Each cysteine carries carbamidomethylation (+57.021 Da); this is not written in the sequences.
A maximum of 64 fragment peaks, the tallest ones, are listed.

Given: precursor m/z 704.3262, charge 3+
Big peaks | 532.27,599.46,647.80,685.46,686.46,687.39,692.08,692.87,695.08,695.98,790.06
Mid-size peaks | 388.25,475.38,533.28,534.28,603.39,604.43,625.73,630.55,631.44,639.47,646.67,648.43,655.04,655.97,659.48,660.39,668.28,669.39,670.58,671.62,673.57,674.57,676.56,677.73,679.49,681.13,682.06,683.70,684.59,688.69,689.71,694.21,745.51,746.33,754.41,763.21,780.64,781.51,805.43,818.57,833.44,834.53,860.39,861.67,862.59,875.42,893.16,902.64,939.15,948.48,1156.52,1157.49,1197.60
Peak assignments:
y3 +VNR: 388.25
y4 +S: 475.38
y5 +G: 532.27
y6 +A: 603.39
y8 +TE: 833.44
y12²⁺: 625.73
b7: 660.39
b9 +SL: 860.39
b13²⁺: 639.47
b15²⁺ +TE: 754.41
b16²⁺ +A: 790.06
b17²⁺ +G: 818.57
b15-H2O²⁺: 745.51
y5 iso1: 533.28
y6 iso1: 604.43
y8 iso1: 834.53
Proposed sequence: SQSAATNSLSNSETEAGSVNR picked at isotope +1
P(correct): 90%
PTMs: none | Monoisotopic mass: 2108.9570 Da | Share of listed intensity explained: 23% | Bond coverage: 7 of 20 | Measured neutral mass: 2109.957 Da (M+1 peak)

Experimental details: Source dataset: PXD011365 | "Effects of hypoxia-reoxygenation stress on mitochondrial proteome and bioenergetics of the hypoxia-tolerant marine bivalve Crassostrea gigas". Organism(s): Magallana gigas. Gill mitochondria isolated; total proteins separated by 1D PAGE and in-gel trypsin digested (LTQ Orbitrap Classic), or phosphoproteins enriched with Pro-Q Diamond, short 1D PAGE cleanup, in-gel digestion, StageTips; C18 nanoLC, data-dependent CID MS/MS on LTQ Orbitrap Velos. Conditions of this sample: material: gill mitochondria; extract: phosphoprotein-enriched mitochondrial proteins. The proteins had been digested by trypsin. Fragment m/z values are accurate only to about 0.5.